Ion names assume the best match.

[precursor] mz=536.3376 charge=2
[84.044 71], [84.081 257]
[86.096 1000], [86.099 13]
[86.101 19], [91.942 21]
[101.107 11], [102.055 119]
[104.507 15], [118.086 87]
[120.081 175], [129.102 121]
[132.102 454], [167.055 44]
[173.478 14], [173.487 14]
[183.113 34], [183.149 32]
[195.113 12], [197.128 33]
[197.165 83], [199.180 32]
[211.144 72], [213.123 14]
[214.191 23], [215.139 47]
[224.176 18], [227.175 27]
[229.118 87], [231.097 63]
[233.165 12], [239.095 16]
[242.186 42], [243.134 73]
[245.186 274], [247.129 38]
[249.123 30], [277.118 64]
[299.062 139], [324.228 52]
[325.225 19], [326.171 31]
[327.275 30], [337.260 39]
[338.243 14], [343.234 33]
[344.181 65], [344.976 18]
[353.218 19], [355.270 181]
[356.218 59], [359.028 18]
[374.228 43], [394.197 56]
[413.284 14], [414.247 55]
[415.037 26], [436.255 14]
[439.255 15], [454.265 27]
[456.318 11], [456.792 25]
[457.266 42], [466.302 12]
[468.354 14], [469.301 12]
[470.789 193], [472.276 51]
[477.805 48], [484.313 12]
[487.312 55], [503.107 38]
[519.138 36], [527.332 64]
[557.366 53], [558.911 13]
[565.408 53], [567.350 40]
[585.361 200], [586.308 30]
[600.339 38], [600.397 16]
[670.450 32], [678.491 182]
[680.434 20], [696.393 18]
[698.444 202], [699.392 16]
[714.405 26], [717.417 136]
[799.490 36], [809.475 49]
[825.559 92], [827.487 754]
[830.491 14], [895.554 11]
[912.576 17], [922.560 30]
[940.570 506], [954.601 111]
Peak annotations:
132.102: y1
245.186: y2
374.228: y3
487.312: y4
600.397: y5
830.491: y7
242.186: b2
343.234: b3
472.276: b4
585.361: b5
698.444: b6
827.487: b7
414.247: b7²⁺
940.570: b8
470.789: b8²⁺
227.175: y2-H2O
356.218: y3-H2O
469.301: y4-H2O
224.176: b2-H2O
325.225: b3-H2O
454.265: b4-H2O
567.350: b5-H2O
680.434: b6-H2O
809.475: b7-H2O
922.560: b8-H2O
101.107: a1
214.191: a2
557.366: a5
670.450: a6
799.490: a7
912.576: a8
527.332: prec-H2O²⁺
197.128: int(LT-H2O)
215.139: int(LT)
231.097: int(TE)
243.134: int(EI)
326.171: int(LTE-H2O)
344.181: int(LTE)
457.266: int(LTEI)
84.044: E-H2O immonium
84.081: K-NH3 immonium
86.096: L/I immonium
102.055: E immonium
Candidates, best first:
1) KLTEILELL	99%
PTMs: none
Elemental formula: C50H90N10O15
Monoisotopic mass: 1070.6587 Da
Share of listed intensity explained: 67%
Bond coverage: 7 of 8
Protein's organism: Homo sapiens
Neutral mass: 1070.661 Da
Likely interfering peptide: KLIPLIFEV (2+, m/z 536.35): y1 118.086, y2 247.129, b3 355.270, y3 394.197, b5 565.408, b6 678.491, y6 717.417, b7 825.559, b8 954.601

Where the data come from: The sample originates from Homo sapiens. Sample conditions: run type: fraction series; strain: SK-N-MC expressing HLA-A*02:01; material: cells; health: Ewing sarcoma; treatment: interferon gamma; dose: 100 IU/mL; time: 24 h; extract: HLA class I peptides (bb7.2 immunoprecipitation); fraction: 7. Keep in mind that nobody digested this sample with a protease before measuring it. The instrument was Orbitrap Fusion, and the fragmentation method was HCD.